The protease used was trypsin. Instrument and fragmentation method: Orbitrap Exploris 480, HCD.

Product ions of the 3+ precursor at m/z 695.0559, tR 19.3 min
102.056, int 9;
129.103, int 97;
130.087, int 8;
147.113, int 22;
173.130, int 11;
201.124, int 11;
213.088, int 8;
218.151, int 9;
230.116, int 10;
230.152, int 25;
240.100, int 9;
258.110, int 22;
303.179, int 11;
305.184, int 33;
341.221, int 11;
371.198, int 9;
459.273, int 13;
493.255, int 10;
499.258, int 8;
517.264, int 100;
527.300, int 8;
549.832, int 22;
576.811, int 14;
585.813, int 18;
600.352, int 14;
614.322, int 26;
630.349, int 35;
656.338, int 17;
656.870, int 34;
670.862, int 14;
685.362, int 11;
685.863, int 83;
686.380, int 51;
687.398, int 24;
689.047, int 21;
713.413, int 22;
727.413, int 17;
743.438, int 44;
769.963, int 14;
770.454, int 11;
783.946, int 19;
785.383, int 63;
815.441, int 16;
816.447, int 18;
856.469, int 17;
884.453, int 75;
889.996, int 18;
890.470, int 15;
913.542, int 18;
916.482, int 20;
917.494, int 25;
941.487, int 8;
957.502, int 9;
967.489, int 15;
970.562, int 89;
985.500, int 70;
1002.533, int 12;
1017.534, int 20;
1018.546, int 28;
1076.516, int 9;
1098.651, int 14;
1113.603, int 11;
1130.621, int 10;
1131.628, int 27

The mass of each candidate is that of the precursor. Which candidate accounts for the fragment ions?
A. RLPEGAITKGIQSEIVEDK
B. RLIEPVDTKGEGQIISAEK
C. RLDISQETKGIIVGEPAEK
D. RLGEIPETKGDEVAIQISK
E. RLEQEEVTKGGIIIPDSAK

RLEQEEVTKGGIIIPDSAK, labeled E. In terms of matched b and y ions, the counts are 1 for A, 2 for B, 2 for C, 2 for D and 24 for E.

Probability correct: 99%
Explained peaks: 517.26 y5, 129.10 y1-H2O, 970.56 y10, 884.45 b7, 985.50 b8, 785.38 b6, 743.44 y7, 630.35 y6, 305.18 y3, 614.32 b11++, 230.15 int. TK, 147.11 y1, 549.83 y11++, 689.05 prec-H2O+++, 783.95 b14++, 913.54 y9, 890.00 b16++, 585.81 b10++, 656.34 b5, 727.41 b13++, 967.49 b8-H2O, 1098.65 y11, 600.35 y12++, 670.86 b12++, 576.81 b10-H2O++, 201.12 y2-NH3, 1113.60 b9, 341.22 int. GGII, 493.26 b8++, 102.06 imm(E), 957.50 a8, 218.15 y2, 213.09 int. PD, 499.26 y5-H2O, 130.09 y1-NH3, 527.30 b4
Likely also present: QELTTEGGLGVAGR/2 at m/z 694.37, with 258.11 b2, 303.18 y3, 371.20 b3, 459.27 y5, 815.44 y9, 1017.53 y11, 1130.62 y12